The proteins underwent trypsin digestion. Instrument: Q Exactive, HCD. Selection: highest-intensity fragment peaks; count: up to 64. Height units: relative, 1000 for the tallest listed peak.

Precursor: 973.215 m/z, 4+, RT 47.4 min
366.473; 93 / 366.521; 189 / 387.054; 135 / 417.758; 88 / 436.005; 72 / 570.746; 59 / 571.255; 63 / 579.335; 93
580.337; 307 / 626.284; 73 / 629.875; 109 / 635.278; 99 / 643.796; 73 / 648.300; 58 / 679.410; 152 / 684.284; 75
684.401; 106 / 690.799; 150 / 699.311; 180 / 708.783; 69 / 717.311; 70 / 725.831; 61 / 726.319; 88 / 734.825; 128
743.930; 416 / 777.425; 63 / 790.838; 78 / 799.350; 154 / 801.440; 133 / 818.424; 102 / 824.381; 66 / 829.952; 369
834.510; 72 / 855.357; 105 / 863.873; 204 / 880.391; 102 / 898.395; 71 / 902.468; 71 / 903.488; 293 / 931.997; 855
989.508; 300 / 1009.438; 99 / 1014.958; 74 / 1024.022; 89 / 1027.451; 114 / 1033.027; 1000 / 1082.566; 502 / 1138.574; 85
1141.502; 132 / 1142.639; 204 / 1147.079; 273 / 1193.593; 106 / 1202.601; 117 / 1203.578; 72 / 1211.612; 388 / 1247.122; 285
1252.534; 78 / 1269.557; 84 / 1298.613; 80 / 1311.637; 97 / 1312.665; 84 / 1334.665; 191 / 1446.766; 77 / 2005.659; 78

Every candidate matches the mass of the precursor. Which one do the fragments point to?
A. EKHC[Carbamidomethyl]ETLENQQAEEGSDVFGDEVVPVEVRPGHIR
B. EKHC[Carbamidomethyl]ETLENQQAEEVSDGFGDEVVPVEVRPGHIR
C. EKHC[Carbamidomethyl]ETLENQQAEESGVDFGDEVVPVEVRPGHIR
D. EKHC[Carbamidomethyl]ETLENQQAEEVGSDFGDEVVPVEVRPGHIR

B
Matches (b and y ions) = 25 for A, 28 for B, 25 for C and 26 for D.

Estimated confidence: 99%
Identified fragments:
579.335 y5
834.510 y7 +VR
417.758 y7 2+
580.337 y10 2+ +PVE
629.875 y11 2+ +V
679.410 y12 2+ +V
743.930 y13 2+ +E
801.440 y14 2+ +D
829.952 y15 2+ +G
903.488 y16 2+ +F
931.997 y17 2+ +G
989.508 y18 2+ +D
1033.027 y19 2+ +S
1082.566 y20 2+ +V
1147.079 y21 2+ +E
1211.612 y22 2+ +E
1247.122 y23 2+ +A
684.284 b5
898.395 b7 +TL
1027.451 b8 +E
1141.502 b9 +N
571.255 b9 2+
1269.557 b10 +Q
635.278 b10 2+
699.311 b11 2+ +Q
734.825 b12 2+ +A
799.350 b13 2+ +E
863.873 b14 2+ +E
1142.639 y10-NH3
1024.022 y19-H2O 2+
1138.574 y21-NH3 2+
1202.601 y22-H2O 2+
880.391 b7-H2O
1009.438 b8-H2O
1252.534 b10-NH3
626.284 b10-H2O 2+
690.799 b11-NH3 2+
725.831 b12-H2O 2+
726.319 b12-NH3 2+
790.838 b13-NH3 2+
855.357 b14-NH3 2+